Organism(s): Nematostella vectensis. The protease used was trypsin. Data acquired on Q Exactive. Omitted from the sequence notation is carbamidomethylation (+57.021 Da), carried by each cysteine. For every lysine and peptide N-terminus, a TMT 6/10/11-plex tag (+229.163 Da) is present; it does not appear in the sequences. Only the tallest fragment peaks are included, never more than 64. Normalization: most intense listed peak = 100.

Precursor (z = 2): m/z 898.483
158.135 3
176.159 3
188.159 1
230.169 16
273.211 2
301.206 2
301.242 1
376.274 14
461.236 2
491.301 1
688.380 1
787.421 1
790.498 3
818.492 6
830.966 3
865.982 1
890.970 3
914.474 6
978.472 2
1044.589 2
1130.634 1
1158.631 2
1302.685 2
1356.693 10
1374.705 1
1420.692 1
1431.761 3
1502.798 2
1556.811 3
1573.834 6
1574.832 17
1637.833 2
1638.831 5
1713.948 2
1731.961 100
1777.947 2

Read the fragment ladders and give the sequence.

Precursor at m/z 898.483 and 2+, hence neutral mass 1794.951 Da.

y series, C-terminal end first, starting from the mass of water plus a proton (19.018):
y1 376.274: +357.256 = K(+229.16)
y2 491.301: +115.027 = D
y? 978.472: +487.171 = an unresolved gap
Going from the last y ion to the whole peptide (MH+): 817.49 = an unresolved gap

The b ions, taken from the N-terminus, build up from a proton (1.007):
b1 301.206: +300.199 = A with the terminal +229.16
b2 461.236: +160.030 = C(+57.02)
b3 818.492: +357.256 = K(+229.16)
b5 1044.589: +226.097 = tentatively E + P, order unknown
b6 1158.631: +114.042 = N
b8 1420.692: +262.061 = tentatively D + M(+15.99), or M + M, order unknown
Last b -> MH+ - H2O (whole peptide): 357.26 = K(+229.16)

b 1158.631 plus y 491.301 differs from the neutral mass plus two protons by 147.03 = M(+15.99)

Result: ACK[226.097 Da]NM[Oxidation]DK, incomplete where a mass is shown.

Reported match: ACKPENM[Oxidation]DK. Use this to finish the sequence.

226.097 Da is PE, whose residues add up to 226.095.
Calculated mass 1794.958 Da; observed 1794.951 Da.

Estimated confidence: 0.99
What each peak is:
- 230.169: whole tag
- 273.211: a1
- 301.206: b1
- 376.274: y1
- 461.236: b2
- 491.301: y2
- 688.380: y4-CH4SO
- 790.498: a3
- 818.492: b3
- 914.474: y6-CH4SO
- 978.472: y6
- 1044.589: b5
- 1130.634: a6
- 1158.631: b6
- 1356.693: b8-CH4SO
- 1420.692: b8
- 1431.761: y8-CH4SO